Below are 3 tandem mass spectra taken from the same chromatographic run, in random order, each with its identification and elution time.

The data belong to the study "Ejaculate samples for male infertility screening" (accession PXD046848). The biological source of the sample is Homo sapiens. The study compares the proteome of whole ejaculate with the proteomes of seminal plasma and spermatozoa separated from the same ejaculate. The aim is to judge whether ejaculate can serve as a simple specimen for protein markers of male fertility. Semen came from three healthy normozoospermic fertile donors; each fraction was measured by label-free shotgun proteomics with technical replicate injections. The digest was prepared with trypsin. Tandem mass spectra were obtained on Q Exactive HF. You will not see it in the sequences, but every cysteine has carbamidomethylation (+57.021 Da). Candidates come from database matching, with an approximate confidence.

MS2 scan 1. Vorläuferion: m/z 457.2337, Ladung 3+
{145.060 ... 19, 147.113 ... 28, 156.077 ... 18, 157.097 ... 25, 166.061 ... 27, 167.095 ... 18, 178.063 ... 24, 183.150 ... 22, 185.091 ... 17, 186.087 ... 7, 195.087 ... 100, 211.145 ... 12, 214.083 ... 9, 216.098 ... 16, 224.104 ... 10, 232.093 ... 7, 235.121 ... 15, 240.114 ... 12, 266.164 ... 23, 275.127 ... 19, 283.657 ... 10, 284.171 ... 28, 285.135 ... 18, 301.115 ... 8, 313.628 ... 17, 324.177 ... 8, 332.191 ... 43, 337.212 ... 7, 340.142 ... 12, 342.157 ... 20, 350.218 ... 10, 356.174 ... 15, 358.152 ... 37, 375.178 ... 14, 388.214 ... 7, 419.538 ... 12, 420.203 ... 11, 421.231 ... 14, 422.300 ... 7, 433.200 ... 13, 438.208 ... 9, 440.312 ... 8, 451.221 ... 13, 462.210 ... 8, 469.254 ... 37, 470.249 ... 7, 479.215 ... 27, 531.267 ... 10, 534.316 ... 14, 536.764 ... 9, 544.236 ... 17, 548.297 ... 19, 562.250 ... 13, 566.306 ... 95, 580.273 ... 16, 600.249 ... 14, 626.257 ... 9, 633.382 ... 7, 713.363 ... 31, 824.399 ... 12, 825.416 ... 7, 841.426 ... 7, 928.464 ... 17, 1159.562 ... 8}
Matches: {"LPSGSSQFPHGQK": 0.99}
What each peak is: 147.113 [y1]; 332.191 [y3]; 469.254 [y4]; 566.306 [y5]; 283.657 [y5(2+)]; 841.426 [y7]; 928.464 [y8]; 536.764 [y10(2+)]; 1159.562 [y11]; 580.273 [y11(2+)]; 419.538 [y12(3+)]; 211.145 [b2]; 824.399 [y7-NH3]; 183.150 [a2]; 214.083 [internal-SGS-H2O]; 232.093 [internal-SGS]; 420.203 [internal-PHGQ]; 544.236 [internal-PSGSSQ]
Recorded at 13.5 min

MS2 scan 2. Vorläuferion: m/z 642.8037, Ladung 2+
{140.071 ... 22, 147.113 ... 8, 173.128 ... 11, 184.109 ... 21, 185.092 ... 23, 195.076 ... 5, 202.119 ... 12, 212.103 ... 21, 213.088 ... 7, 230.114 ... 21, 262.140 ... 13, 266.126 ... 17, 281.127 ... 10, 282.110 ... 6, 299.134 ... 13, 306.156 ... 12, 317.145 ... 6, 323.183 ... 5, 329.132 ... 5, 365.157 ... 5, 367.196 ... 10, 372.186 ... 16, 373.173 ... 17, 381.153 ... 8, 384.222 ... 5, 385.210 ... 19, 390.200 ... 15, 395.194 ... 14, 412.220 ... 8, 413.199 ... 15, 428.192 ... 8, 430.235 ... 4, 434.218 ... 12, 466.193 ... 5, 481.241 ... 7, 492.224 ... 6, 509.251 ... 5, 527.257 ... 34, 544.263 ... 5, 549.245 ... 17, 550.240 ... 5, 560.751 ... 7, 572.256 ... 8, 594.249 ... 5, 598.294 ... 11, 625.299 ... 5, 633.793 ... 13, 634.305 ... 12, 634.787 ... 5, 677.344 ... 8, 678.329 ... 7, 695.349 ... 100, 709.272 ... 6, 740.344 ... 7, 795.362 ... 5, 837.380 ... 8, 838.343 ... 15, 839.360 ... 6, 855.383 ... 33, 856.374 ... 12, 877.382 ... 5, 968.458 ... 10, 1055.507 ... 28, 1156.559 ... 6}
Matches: {"QTSLCPAHQDK": 0.99}
What each peak is: 147.113 [y1]; 262.140 [y2]; 390.200 [y3]; 527.257 [y4]; 598.294 [y5]; 695.349 [y6]; 855.383 [y7]; 428.192 [y7(2+)]; 968.458 [y8]; 1055.507 [y9]; 1156.559 [y10]; 230.114 [b2]; 317.145 [b3]; 430.235 [b4]; 372.186 [y3-H2O]; 373.173 [y3-NH3]; 509.251 [y4-H2O]; 677.344 [y6-H2O]; 678.329 [y6-NH3]; 837.380 [y7-H2O]; 838.343 [y7-NH3]; 212.103 [b2-H2O]; 213.088 [b2-NH3]; 299.134 [b3-H2O]; 412.220 [b4-H2O]; 413.199 [b4-NH3]; 572.256 [b5-H2O]; 740.344 [b7-H2O]; 560.751 [b10-H2O(2+)]; 202.119 [a2]; 633.793 [prec-H2O(2+)]; 266.126 [internal-HQ]; 306.156 [internal-PAH]; 381.153 [internal-HQD]; 434.218 [internal-PAHQ]; 549.245 [internal-PAHQD]
Recorded at 10.1 min

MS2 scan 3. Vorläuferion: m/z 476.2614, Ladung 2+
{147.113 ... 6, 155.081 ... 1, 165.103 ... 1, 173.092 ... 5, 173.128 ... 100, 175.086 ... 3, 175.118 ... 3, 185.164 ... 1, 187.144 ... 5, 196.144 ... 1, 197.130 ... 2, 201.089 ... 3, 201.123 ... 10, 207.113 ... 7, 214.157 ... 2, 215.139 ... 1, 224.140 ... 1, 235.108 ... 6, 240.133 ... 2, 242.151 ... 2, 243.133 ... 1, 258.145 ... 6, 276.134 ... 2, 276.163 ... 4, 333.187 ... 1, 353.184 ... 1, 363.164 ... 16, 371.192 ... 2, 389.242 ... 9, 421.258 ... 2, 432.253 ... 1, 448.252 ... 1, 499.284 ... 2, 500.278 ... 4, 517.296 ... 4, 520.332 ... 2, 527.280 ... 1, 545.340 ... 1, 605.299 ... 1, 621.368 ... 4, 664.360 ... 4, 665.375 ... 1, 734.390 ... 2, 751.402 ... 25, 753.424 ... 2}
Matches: {"SISFQIEK": 0.98}
What each peak is: 147.113 [y1]; 389.242 [y3]; 517.296 [y4]; 664.360 [y5]; 751.402 [y6]; 201.123 [b2]; 258.145 [y2-H2O]; 499.284 [y4-H2O]; 500.278 [y4-NH3]; 173.128 [a2]; 207.113 [internal-SF-CO]; 214.157 [internal-QI-CO]; 215.139 [internal-IE-CO]; 235.108 [internal-SF]; 242.151 [internal-QI]; 243.133 [internal-IE]; 276.134 [internal-FQ]; 353.184 [internal-QIE-H2O]; 363.164 [internal-SFQ]; 371.192 [internal-QIE]
Recorded at 29.6 min